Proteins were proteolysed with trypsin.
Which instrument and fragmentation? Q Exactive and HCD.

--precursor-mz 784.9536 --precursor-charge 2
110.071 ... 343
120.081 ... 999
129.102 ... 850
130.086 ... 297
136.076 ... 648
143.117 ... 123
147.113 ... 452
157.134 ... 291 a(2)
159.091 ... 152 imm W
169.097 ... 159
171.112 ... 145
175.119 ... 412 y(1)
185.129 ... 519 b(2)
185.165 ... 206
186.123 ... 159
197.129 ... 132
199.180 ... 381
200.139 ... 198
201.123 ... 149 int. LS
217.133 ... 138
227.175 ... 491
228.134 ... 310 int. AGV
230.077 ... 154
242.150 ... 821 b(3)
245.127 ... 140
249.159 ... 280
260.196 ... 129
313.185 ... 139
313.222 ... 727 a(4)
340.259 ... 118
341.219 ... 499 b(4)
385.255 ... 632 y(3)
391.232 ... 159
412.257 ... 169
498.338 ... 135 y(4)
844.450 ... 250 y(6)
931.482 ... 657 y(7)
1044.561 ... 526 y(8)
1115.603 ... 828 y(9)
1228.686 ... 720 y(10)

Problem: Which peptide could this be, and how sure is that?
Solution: LAGVIALSC(cam)WLPLR (99%)

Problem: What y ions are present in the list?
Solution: y1, y3, y4, y6, y7, y8, y9 and y10.